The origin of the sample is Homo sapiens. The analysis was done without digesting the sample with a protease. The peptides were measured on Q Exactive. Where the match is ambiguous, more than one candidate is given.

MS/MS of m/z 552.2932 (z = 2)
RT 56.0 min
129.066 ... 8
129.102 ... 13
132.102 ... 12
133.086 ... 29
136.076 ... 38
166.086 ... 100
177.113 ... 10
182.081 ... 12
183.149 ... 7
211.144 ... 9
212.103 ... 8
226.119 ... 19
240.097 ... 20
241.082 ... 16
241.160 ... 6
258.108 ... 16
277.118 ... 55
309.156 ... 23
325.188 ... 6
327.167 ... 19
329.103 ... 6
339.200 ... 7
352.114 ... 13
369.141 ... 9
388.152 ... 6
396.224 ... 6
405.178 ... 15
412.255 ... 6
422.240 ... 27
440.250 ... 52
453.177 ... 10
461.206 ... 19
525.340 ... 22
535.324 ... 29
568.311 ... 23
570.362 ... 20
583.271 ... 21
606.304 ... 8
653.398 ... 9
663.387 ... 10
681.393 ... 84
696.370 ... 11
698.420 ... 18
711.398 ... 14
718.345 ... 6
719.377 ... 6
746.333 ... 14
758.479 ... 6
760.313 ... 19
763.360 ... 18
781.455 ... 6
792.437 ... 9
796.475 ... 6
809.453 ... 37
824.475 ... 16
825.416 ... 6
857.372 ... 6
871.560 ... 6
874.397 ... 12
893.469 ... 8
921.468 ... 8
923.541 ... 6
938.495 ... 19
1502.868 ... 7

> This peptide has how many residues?
Its length is 9 residues.

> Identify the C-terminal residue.
Phenylalanine, i.e. F.

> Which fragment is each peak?
166.09 y1, 211.14 b2, 339.20 b3, 440.25 b4, 681.39 b6, 809.45 b7, 938.50 b8, 277.12 y2-H2O, 405.18 y3-H2O, 422.24 b4-H2O, 535.32 b5-H2O, 663.39 b6-H2O, 921.47 b8-NH3, 183.15 a2, 412.26 a4, 653.40 a6, 781.46 a7, 226.12 int(PQ), 240.10 int(QE-H2O), 258.11 int(QE), 309.16 int(PQT-H2O), 327.17 int(PQT), 568.31 int(PQTLQ), 696.37 int(PQTLQQ)

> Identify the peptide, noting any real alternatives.
LPQTLQQEF
ID confidence: confident, 98%
Lower-ranked matches: -

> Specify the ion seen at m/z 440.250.
For m/z 440.250, the assignment is b4: the first 4 residues (LPQT), charge 1+.

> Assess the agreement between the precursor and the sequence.
Since the calculated m/z is 552.2902, the error works out to +5.4 ppm.

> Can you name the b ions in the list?
b2, b3, b4, b6, b7 and b8.

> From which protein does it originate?
GATOR2 complex protein WDR59 (WDR59, Q6PJI9), residues 387 to 395.